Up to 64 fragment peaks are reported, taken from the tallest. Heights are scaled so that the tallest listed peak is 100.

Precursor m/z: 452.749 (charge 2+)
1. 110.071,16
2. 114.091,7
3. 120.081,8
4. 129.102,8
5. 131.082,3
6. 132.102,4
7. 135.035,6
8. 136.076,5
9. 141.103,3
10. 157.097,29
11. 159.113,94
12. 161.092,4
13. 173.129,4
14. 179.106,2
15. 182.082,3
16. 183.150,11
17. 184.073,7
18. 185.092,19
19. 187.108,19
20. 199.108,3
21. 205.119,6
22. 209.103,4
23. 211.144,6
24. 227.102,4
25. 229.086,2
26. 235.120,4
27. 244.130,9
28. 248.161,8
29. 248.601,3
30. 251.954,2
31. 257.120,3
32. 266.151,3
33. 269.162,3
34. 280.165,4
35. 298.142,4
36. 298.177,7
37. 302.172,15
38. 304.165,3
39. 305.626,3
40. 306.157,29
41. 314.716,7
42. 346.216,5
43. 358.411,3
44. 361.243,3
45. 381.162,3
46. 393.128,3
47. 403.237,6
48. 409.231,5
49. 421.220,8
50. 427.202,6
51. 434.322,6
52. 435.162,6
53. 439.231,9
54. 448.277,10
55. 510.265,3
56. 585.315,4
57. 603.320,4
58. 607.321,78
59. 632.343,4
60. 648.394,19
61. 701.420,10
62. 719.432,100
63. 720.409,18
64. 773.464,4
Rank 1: SPLPAHPSV
Confidence in the match: 0.99
Elemental formula: C41H65N11O12
Matched intensity: 39%
Cleavages seen: 7 of 8
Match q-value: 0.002
Organism: Homo sapiens
Stretches of unproven order: S8-V9
Assignments:
| m/z | ion |
|---|---|
| 205.119 | y2+ +SV |
| 302.172 | y3+ +P |
| 439.231 | y4+ +H |
| 510.265 | y5+ +A |
| 607.321 | y6+ +P |
| 304.165 | y6++ |
| 720.409 | y7+ +L |
| 409.231 | y8++ +P |
| 185.092 | b2+ +SP |
| 298.177 | b3+ +L |
| 603.320 | b6+ +PAH |
| 187.108 | y2-H2O+ |
| 421.220 | y4-H2O+ |
| 280.165 | b3-H2O+ |
| 585.315 | b6-H2O+ |
| 157.097 | a2+ |
| 306.157 | PAH internal |
| 110.071 | H immonium |

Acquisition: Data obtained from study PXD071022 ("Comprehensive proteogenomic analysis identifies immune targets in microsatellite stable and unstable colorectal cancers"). Material from Homo sapiens was analysed. Conditions of this sample: material: primary tumor tissue (colon); clinical group: colorectal adenocarcinoma; extract: HLA class I peptides (W6/32 immunoprecipitation). A protease was not used on the sample before the peptides were measured. Mass spectrometer used: Orbitrap Ascend.